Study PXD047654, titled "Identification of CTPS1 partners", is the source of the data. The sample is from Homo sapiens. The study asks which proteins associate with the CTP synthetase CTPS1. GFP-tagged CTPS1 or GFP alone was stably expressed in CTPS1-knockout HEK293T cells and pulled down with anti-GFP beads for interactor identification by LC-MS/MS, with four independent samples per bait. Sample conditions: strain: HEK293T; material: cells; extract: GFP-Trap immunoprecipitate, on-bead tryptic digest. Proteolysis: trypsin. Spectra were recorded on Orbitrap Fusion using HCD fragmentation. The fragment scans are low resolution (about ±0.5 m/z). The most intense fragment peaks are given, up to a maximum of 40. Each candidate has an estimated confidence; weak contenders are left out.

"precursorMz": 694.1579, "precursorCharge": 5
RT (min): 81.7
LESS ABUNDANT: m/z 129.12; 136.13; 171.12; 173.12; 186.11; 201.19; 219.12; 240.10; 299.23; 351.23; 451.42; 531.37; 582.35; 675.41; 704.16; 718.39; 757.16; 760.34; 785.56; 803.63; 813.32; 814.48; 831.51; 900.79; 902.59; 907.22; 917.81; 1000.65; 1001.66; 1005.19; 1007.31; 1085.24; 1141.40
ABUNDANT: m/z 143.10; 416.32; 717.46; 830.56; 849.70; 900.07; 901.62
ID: AVQGVTVDPYFHDRVASFYEGQVAIWDLRK
Estimated probability: 90%
Calculated mass: 3465.7470 Da
Backbone bonds with an ion: 11 of 29
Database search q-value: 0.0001
Protein match: GATOR2 complex protein MIOS (MIOS, Q9NXC5)
Protein positions: 226-255
Measured neutral mass: 3465.753 Da
Residues the ladder does not order: A1-V2, G4-V5, T6-D8, P9-E20, G21-Q22, L28-K30
Assigned peaks: 129.12 y1-18, 136.13 Imm-Y, 143.10 a2, 171.12 b2, 299.23 b3, 416.32 y3, 451.42 y7^2, 531.37 y4, 717.46 y5, 718.39 y5 isotope, 813.32 y20^3 or y13^2, 830.56 y6, 831.51 y6 isotope, 900.07 y22^3, 901.62 y7, 902.59 y7 isotope, 917.81 b25^3, 1000.65 y8, 1005.19 y25^3, 1141.40 b20^2